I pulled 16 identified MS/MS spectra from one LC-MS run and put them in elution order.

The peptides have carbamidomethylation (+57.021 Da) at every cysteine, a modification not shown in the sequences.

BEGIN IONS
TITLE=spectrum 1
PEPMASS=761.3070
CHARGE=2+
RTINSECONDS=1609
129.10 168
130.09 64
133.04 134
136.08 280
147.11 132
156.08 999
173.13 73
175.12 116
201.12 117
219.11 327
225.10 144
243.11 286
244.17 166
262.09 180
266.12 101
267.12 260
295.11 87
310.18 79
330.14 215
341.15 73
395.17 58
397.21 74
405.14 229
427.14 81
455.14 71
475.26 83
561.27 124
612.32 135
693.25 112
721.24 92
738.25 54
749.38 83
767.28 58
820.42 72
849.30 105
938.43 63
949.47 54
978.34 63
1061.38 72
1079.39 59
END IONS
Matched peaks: 156.08 y1 +H, 243.11 y2 +S, 330.14 y3 +S, 938.43 y8, 295.11 b2 +YM, 455.14 b3 +C, 721.24 b5 +EH, 849.30 b6 +Q, 978.34 b7 +E, 1079.39 b8 +T, 225.10 y2-H2O, 1061.38 b8-H2O, 267.12 a2, 693.25 a5, 173.13 internal-IS-CO, 201.12 internal-IS, 266.12 internal-HQ, 395.17 internal-EHQ, 427.14 internal-CEH, 133.04 Imm-C(cam), 136.08 Imm-Y
Assignment: YMCEHQETISSH
P(correct): 0.99
Cleavages seen: 10 of 11
Neutral mass: 1520.599 Da
Residues the ladder does not order: Y1-M2

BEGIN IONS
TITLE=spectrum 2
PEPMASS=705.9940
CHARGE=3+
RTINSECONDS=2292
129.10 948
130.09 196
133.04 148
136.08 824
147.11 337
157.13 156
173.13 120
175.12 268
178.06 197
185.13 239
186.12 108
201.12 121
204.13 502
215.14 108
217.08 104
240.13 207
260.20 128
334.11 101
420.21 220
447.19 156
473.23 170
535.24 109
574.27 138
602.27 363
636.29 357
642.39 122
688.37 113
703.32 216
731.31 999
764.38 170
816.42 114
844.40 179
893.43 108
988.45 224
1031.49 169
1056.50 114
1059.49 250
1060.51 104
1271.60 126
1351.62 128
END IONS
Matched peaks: 147.11 y1 +K, 204.13 y2 +G, 420.21 y4 +TD, 535.24 y5 +D, 636.29 y6 +T, 764.38 y7 +K, 893.43 y8 +E, 1056.50 y9 +Y, 473.23 b4, 602.27 b5 +E, 731.31 b6 +E, 844.40 b7 +I, 988.45 b9 +SG, 1059.49 b10 +A, 1351.62 b12 +YE, 129.10 y1-H2O, 130.09 y1-NH3, 186.12 y2-H2O, 574.27 a5, 703.32 a6, 1031.49 a10, 173.13 internal-IS-CO, 201.12 internal-IS, 217.08 internal-TD, 133.04 Imm-C(cam), 136.08 Imm-Y
Assignment: RGVCEEISGAYEKTDTDGK with an M+1 precursor
P(correct): 0.99
Cleavages seen: 13 of 18
Neutral mass: 2114.960 Da (M+1 peak)
Residues the ladder does not order: R1-C4, S8-G9, T16-D17

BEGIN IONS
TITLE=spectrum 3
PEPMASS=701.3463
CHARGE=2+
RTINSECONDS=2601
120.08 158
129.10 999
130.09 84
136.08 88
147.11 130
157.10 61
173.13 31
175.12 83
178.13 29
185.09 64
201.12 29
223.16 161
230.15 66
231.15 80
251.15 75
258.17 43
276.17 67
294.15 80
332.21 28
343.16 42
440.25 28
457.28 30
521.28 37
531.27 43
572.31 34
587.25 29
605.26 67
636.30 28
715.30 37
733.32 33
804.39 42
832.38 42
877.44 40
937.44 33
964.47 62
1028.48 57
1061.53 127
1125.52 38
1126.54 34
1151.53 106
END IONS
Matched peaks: 147.11 y1 +K, 294.15 y2 +M[Oxidation], 521.28 y4 +QV, 636.30 y5 +D, 1028.48 y9, 1125.52 y10 +P, 276.17 b2 +KF, 129.10 y1-H2O, 130.09 y1-NH3, 230.15 y2-CH4SO, 457.28 y4-CH4SO, 572.31 y5-CH4SO, 877.44 y8-CH4SO, 964.47 y9-CH4SO, 1061.53 y10-CH4SO, 343.16 internal-DQV, 605.26 internal-PSGTFD, 120.08 Imm-F
Assignment: KFPSGTFDQVM[Oxidation]K with an M+1 precursor
P(correct): 0.99
Cleavages seen: 6 of 11
Neutral mass: 1400.678 Da (M+1 peak)
Residues the ladder does not order: K1-F2, S4-F7, Q9-V10

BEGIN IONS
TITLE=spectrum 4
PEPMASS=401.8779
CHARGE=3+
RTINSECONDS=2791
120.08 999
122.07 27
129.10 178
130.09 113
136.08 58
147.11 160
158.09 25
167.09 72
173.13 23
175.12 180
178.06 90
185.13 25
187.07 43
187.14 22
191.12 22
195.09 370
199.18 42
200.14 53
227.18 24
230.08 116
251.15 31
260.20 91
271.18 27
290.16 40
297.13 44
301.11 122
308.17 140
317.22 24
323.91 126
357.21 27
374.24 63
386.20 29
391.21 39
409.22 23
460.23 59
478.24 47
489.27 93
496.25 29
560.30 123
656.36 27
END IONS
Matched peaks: 147.11 y1 +K, 260.20 y2 +L, 374.24 y3 +N, 489.27 y4 +D, 560.30 y5 +A, 195.09 b2 +GH, 308.17 b3 +L, 409.22 b4 +T, 496.25 b5 +S, 129.10 y1-H2O, 130.09 y1-NH3, 357.21 y3-NH3, 290.16 b3-H2O, 391.21 b4-H2O, 478.24 b5-H2O, 167.09 a2, 187.07 internal-AD, 230.08 internal-DN, 251.15 internal-HL, 301.11 internal-ADN, 120.08 Imm-F
Assignment: GHLTSFADNLK with an M+1 precursor
P(correct): 0.99
Cleavages seen: 9 of 10
Neutral mass: 1202.612 Da (M+1 peak)
Residues the ladder does not order: G1-H2

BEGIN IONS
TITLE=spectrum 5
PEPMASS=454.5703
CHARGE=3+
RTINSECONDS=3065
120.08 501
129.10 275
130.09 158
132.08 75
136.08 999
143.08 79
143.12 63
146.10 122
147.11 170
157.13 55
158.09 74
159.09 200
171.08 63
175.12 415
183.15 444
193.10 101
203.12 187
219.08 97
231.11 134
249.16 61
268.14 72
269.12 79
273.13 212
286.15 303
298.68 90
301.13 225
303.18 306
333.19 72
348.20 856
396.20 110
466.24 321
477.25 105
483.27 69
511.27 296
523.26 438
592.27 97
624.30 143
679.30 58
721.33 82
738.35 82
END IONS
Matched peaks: 175.12 y1 +R, 303.18 y2 +Q, 466.24 y3 +Y, 523.26 y4 +G, 738.35 y6 +NT, 348.20 b3 +[Delta:H(2)C(2)]-AIH, 511.27 b4 +Y, 158.09 y1-NH3, 286.15 y2-NH3, 721.33 y6-NH3, 183.15 a2, 483.27 a4, 273.13 internal-HY-CO, 301.13 internal-HY, 136.08 Imm-Y
Assignment: [Delta:H(2)C(2)]-AIHYLNTGYQR
P(correct): 0.90
Cleavages seen: 7 of 10
Neutral mass: 1360.689 Da
Residues the ladder does not order: A1-H3, N6-T7

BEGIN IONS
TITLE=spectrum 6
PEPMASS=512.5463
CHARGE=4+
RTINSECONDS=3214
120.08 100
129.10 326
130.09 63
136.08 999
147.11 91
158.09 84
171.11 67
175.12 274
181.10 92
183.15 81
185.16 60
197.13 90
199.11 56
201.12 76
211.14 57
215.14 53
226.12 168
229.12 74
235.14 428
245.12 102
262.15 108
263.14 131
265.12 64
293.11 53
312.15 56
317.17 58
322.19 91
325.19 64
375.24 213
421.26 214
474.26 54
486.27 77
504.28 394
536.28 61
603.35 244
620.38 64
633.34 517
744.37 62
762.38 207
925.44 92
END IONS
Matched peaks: 175.12 y1 +R, 262.15 y2 +S, 375.24 y3 +I, 504.28 y4 +E, 603.35 y5 +V, 265.12 b2 +YT, 620.38 b5 +KKV, 158.09 y1-NH3, 245.12 y2-NH3, 486.27 y4-H2O, 171.11 internal-TP-CO, 181.10 internal-TP-H2O, 197.13 internal-VP, 199.11 internal-TP, 201.12 internal-IS, 215.14 internal-TL, 226.12 internal-PQ, 229.12 internal-VE, 325.19 internal-VPQ, 136.08 Imm-Y
Assignment: YTKKVPQVSTPTLVEISR with an M+1 precursor
P(correct): 0.90
Cleavages seen: 7 of 17
Neutral mass: 2046.156 Da (M+1 peak)
Residues the ladder does not order: Y1-T2, K3-V5, P6-L13

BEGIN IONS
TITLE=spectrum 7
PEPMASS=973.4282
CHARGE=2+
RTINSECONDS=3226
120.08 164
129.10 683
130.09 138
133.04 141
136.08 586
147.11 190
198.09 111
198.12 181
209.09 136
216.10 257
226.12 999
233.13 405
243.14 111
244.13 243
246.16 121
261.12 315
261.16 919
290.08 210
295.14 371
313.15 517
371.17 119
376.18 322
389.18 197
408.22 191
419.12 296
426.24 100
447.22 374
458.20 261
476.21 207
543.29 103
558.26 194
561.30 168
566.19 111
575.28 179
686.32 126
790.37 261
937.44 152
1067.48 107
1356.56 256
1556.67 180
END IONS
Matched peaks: 147.11 y1 +K, 261.16 y2 +N, 376.18 y3 +D, 447.22 y4 +A, 575.28 y5 +Q, 790.37 y7 +SQ, 937.44 y8 +F, 261.12 b2 +YP, 389.18 b3 +Q, 476.21 b4 +S, 129.10 y1-H2O, 130.09 y1-NH3, 243.14 y2-H2O, 244.13 y2-NH3, 558.26 y5-NH3, 686.32 y6-NH3, 371.17 b3-H2O, 458.20 b4-H2O, 233.13 a2, 198.09 internal-QS-H2O, 198.12 internal-PQ-CO, 216.10 internal-QS, 226.12 internal-PQ, 290.08 internal-CE, 295.14 internal-PQS-H2O, 313.15 internal-PQS, 419.12 internal-CEE, 426.24 internal-PQSI, 566.19 internal-CEEF, 120.08 Imm-F, 133.04 Imm-C(cam), 136.08 Imm-Y
Assignment: YPQSICEEFSQQADNK with an M+2 precursor
P(correct): 0.99
Cleavages seen: 10 of 15
Neutral mass: 1944.842 Da (M+2 peak)
Residues the ladder does not order: Y1-P2, I5-E8, S10-Q11

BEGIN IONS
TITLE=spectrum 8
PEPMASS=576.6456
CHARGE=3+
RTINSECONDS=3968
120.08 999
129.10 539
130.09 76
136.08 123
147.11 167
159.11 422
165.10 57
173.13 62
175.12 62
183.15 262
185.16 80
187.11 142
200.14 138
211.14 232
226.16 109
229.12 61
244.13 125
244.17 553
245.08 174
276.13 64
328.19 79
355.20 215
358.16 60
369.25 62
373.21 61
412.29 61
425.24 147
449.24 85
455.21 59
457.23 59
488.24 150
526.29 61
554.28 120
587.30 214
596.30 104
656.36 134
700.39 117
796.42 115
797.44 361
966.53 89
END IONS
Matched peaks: 147.11 y1 +K, 244.17 y2 +P, 373.21 y3 +E, 187.11 y3²⁺, 488.24 y4 +D, 587.30 y5 +V, 700.39 y6 +L, 797.44 y7 +P, 200.14 b2 +AK, 412.29 b4 +VL, 656.36 b6 +DE, 129.10 y1-H2O, 130.09 y1-NH3, 226.16 y2-H2O, 355.20 y3-H2O, 183.15 internal-PL-CO, 211.14 internal-PL, 229.12 internal-LD, 245.08 internal-DE, 276.13 internal-FQ, 328.19 internal-VLD, 358.16 internal-LDE, 425.24 internal-PLVD, 457.23 internal-VLDE, 554.28 internal-PLVDE, 120.08 Imm-F
Assignment: AKVLDEFQPLVDEPK
P(correct): 0.99
Cleavages seen: 10 of 14
Neutral mass: 1726.915 Da
Residues the ladder does not order: A1-K2, V3-L4, D5-E6, F7-Q8

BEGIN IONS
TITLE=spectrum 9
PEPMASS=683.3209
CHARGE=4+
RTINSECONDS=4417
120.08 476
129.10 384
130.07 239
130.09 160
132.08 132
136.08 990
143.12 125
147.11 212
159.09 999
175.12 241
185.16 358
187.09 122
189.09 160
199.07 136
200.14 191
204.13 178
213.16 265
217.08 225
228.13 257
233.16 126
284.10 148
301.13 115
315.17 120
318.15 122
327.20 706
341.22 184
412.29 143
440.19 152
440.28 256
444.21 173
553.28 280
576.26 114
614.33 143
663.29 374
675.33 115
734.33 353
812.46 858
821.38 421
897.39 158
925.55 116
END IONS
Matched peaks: 147.11 y1 +K, 204.13 y2 +G, 576.26 y5 +DQE, 663.29 y6 +S, 734.33 y7 +A, 897.39 y8 +Y, 675.33 b11²⁺, 129.10 y1-H2O, 130.09 y1-NH3, 315.17 y3-H2O, 444.21 y4-NH3, 136.08 Imm-Y, 159.09 Imm-W
Assignment: EEKHYYIGISEIAWNYASDQEGK
P(correct): 0.90
Cleavages seen: 7 of 22
Neutral mass: 2729.254 Da
Residues the ladder does not order: E1-E11, I12-N15, D19-E21

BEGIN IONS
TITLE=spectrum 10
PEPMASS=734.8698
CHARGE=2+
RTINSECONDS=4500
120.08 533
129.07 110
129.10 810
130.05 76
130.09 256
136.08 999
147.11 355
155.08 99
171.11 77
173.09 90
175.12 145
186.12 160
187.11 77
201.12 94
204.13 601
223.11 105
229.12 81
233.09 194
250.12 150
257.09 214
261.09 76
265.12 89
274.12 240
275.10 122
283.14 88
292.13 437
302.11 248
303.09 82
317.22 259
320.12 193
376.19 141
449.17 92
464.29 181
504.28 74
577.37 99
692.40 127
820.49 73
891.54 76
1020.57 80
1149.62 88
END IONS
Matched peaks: 147.11 y1 +K, 204.13 y2 +G, 317.22 y3 +L, 464.29 y4 +F, 577.37 y5 +L, 692.40 y6 +D, 820.49 y7 +K, 891.54 y8 +A, 1020.57 y9 +E, 1149.62 y10 +E, 320.12 b2 +[Acetyl]-NY, 449.17 b3 +E, 129.10 y1-H2O, 130.09 y1-NH3, 186.12 y2-H2O, 187.11 y2-NH3, 302.11 b2-H2O, 129.07 a1, 292.13 a2, 171.11 internal-LG, 201.12 internal-DL-CO, 229.12 internal-DL, 376.19 internal-DLF, 504.28 internal-KDLF, 120.08 Imm-F, 136.08 Imm-Y
Assignment: [Acetyl]-NYEEAKDLFLGK
P(correct): 0.85
Not ruled out: another sequence or form, probability 0.15
Cleavages seen: 10 of 11
Neutral mass: 1467.725 Da
Residues the ladder does not order: N1-Y2

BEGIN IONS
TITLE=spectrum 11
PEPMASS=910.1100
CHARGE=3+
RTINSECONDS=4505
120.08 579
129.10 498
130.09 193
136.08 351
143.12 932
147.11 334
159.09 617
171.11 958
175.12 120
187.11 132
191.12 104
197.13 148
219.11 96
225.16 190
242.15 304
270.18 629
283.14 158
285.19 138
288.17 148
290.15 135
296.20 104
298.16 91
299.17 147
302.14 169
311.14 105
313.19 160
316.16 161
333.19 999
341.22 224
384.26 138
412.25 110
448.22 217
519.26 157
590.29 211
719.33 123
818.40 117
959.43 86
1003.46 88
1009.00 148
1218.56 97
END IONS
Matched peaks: 147.11 y1 +K, 333.19 y2 +W, 448.22 y3 +D, 519.26 y4 +A, 590.29 y5 +A, 719.33 y6 +E, 818.40 y7 +V, 1218.56 y11, 171.11 b2 +GI, 270.18 b3 +V, 341.22 b4 +A, 412.25 b5 +A, 129.10 y1-H2O, 130.09 y1-NH3, 316.16 y2-NH3, 143.12 a2, 384.26 a5, 191.12 internal-AF-CO, 219.11 internal-AF, 242.15 internal-VAA, 283.14 internal-FY-CO, 290.15 internal-AAF, 311.14 internal-FY, 120.08 Imm-F, 136.08 Imm-Y, 159.09 Imm-W
Assignment: GIVAAFYSGPSQSDKGDLDVEAADWK with an M+2 precursor
P(correct): 0.90
Cleavages seen: 12 of 25
Neutral mass: 2727.308 Da (M+2 peak)
Residues the ladder does not order: G1-I2, F6-K15, G16-D19

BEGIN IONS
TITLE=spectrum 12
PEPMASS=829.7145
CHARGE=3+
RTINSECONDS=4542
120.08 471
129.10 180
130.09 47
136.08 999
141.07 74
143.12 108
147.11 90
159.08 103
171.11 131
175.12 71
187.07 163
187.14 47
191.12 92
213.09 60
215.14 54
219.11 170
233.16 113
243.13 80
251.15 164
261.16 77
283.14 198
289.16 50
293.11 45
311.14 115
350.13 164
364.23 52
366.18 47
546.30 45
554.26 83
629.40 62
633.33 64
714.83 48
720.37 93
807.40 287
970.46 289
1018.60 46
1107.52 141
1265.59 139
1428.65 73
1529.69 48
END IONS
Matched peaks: 175.12 y1 +R, 289.16 y3 +GG, 546.30 y6 +GSL, 633.33 y7 +S, 720.37 y8 +S, 807.40 y9 +S, 970.46 y10 +Y, 1107.52 y11 +H, 554.26 y11²⁺, 1265.59 y13 +GT, 1428.65 y14 +Y, 714.83 y14²⁺, 1529.69 y15 +T, 187.07 b2 +GE, 350.13 b3 +Y, 159.08 a2, 143.12 internal-LG-CO, 171.11 internal-LG, 191.12 internal-FA-CO, 215.14 internal-LE-CO, 219.11 internal-FA, 233.16 internal-FL-CO, 243.13 internal-LE, 261.16 internal-FL, 283.14 internal-YF-CO, 293.11 internal-EY, 311.14 internal-YF, 366.18 internal-FAF, 120.08 Imm-F, 136.08 Imm-Y
Assignment: GEYFAFLETYGTHYSSSGSLGGR with an M+1 precursor
P(correct): 0.99
Cleavages seen: 13 of 22
Neutral mass: 2486.122 Da (M+1 peak)
Residues the ladder does not order: G1-E2, F4-E8, G11-T12, G18-L20

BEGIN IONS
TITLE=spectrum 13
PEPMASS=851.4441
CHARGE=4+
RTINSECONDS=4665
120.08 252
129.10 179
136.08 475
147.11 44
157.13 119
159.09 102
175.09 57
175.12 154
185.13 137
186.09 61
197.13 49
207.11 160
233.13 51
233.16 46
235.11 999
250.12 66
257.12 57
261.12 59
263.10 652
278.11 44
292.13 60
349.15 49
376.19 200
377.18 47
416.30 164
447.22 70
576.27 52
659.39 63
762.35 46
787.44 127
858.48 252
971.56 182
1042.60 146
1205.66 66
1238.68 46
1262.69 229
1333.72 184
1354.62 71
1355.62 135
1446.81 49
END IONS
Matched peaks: 175.12 y1 +R, 416.30 y3 +KL, 659.39 y5 +QD, 787.44 y6 +Q, 858.48 y7 +A, 971.56 y8 +L, 1042.60 y9 +A, 1205.66 y10 +Y, 1262.69 y11 +G, 1333.72 y12 +A, 1446.81 y13 +I, 263.10 b2 +DF, 376.19 b3 +L, 447.22 b4 +A, 235.11 a2, 157.13 internal-LA-CO, 185.13 internal-LA, 186.09 internal-AN, 233.13 internal-PY-CO, 250.12 internal-NY-CO, 257.12 internal-QQ, 261.12 internal-PY, 278.11 internal-NY, 292.13 internal-AGY, 349.15 internal-ANY, 120.08 Imm-F, 136.08 Imm-Y
Assignment: DFLAANYMNLQRPYSVAIAGYALAQQDKLR with an M+2 precursor
P(correct): 0.85
Not ruled out: another sequence or form, probability 0.15
Cleavages seen: 14 of 29
Neutral mass: 3401.747 Da (M+2 peak)
Residues the ladder does not order: D1-F2, A5-A17, Q26-D27, K28-L29

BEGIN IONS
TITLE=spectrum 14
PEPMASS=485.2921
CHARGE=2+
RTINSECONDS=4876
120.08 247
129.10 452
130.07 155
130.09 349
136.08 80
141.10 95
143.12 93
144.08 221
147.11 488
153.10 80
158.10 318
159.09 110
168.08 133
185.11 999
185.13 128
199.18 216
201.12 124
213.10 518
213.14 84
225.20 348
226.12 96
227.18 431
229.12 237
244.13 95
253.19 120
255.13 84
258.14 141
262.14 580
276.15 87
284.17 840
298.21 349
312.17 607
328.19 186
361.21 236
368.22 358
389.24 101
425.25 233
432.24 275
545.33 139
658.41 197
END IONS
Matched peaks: 147.11 y1 +K, 262.14 y2 +D, 361.21 y3 +V, 432.24 y4 +A, 545.33 y5 +L, 658.41 y6 +L, 312.17 b2 +[Delta:H(2)C(2)]-VW, 425.25 b3 +L, 129.10 y1-H2O, 130.09 y1-NH3, 244.13 y2-H2O, 284.17 a2, 298.21 internal-LLA, 159.09 Imm-W
Assignment: [Delta:H(2)C(2)]-VWLLAVDK
P(correct): 0.90
Cleavages seen: 6 of 7
Neutral mass: 968.570 Da
Residues the ladder does not order: V1-W2

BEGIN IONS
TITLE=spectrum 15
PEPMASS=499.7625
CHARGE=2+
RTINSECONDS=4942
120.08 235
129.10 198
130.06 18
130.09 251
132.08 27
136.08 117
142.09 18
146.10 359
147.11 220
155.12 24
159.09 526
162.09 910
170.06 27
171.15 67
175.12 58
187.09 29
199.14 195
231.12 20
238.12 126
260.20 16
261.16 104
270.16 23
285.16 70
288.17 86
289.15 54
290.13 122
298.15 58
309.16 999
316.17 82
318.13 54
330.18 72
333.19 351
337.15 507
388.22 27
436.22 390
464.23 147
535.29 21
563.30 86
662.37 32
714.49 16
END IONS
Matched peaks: 147.11 y1 +K, 333.19 y2 +W, 464.23 y3 +M, 563.30 y4 +V, 662.37 y5 +V, 337.15 b2 +[Delta:H(2)C(2)]-FY, 436.22 b3 +V, 535.29 b4 +V, 129.10 y1-H2O, 130.09 y1-NH3, 316.17 y2-NH3, 146.10 a1, 309.16 a2, 171.15 internal-VV-CO, 199.14 internal-VV, 231.12 internal-VM, 290.13 internal-MW-CO, 318.13 internal-MW, 330.18 internal-VVM, 120.08 Imm-F, 136.08 Imm-Y, 159.09 Imm-W
Assignment: [Delta:H(2)C(2)]-FYVVMWK
P(correct): 0.90
Cleavages seen: 5 of 6
Neutral mass: 997.510 Da
Residues the ladder does not order: F1-Y2

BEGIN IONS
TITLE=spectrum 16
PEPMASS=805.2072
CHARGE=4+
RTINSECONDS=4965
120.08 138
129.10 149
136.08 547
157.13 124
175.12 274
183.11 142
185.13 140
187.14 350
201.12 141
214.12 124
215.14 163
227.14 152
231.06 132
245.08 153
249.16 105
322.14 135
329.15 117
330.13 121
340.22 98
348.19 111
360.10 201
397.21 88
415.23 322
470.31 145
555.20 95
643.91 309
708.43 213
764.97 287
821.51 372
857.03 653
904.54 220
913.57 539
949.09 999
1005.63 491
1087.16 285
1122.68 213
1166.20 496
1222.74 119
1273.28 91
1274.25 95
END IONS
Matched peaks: 175.12 y1 +R, 470.31 y4 +PVV, 904.54 y8, 643.91 y11²⁺ +IRL, 764.97 y13²⁺ +LE, 821.51 y14²⁺ +L, 857.03 y15²⁺ +A, 913.57 y16²⁺ +I, 949.09 y17²⁺ +A, 1005.63 y18²⁺ +I, 1087.16 y19²⁺ +Y, 1122.68 y20²⁺ +A, 1166.20 y21²⁺ +S, 1222.74 y22²⁺ +L, 214.12 b3 +GGV, 329.15 b4 +D, 555.20 b6-H2O, 157.13 internal-IA-CO, 183.11 internal-VT-H2O, 185.13 internal-IA, 187.14 internal-TL-CO, 201.12 internal-VT, 215.14 internal-TL, 231.06 internal-DD, 245.08 internal-DE, 322.14 internal-SAY, 330.13 internal-VDD, 348.19 internal-AYI, 360.10 internal-DDE, 136.08 Imm-Y
Assignment: GGVDDEVTLSAYIAIALLEIRLPVTHPVVR with an M+1 precursor
P(correct): 0.99
Cleavages seen: 16 of 29
Neutral mass: 3216.800 Da (M+1 peak)
Residues the ladder does not order: G1-V3, D5-T8, L18-E19, I20-L22, P23-H26, P27-V29

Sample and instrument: Enzyme: trypsin. Instrument | Q Exactive.